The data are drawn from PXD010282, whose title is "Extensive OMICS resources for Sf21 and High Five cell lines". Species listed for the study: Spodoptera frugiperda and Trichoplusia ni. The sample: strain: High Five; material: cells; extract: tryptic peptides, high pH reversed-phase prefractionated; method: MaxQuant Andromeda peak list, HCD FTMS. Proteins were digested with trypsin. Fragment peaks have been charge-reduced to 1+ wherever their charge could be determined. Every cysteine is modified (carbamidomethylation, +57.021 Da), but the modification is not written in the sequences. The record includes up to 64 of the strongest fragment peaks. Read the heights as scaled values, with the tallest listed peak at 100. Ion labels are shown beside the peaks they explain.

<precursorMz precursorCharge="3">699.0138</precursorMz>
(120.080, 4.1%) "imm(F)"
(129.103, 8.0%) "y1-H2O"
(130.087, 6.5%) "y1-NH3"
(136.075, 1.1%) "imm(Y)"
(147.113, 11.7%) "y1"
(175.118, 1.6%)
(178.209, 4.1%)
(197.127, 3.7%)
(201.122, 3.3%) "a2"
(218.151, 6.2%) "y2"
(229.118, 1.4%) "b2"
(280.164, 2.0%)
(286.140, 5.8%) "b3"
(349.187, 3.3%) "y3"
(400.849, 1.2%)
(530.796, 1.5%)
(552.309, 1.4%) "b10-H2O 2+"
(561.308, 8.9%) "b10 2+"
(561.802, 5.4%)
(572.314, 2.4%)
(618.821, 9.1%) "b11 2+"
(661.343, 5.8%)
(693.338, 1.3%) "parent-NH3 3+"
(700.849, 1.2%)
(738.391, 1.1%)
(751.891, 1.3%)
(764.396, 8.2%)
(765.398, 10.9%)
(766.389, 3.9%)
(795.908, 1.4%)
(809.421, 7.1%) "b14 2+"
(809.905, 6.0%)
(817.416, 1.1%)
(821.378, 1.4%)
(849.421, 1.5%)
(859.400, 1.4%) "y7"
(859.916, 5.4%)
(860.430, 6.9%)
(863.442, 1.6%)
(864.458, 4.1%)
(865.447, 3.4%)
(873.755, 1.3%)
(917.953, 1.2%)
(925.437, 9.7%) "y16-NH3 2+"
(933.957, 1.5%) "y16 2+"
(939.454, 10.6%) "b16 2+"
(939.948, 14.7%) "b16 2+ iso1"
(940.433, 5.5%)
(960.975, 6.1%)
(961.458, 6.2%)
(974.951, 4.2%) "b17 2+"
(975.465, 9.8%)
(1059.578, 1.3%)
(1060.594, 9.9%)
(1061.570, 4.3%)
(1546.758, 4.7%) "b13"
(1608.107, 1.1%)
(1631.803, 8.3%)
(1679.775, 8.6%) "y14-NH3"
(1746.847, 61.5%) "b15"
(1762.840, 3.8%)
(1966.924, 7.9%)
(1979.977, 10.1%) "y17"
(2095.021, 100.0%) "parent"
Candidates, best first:
#1 DLGIPTRRPDDYFAEMAK: high
Modifications: none; Molecular formula: C92H143N25O29S; Mass error: -0.4 ppm; Explained intensity: 67%; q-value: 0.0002; Measured neutral mass: 2094.020 Da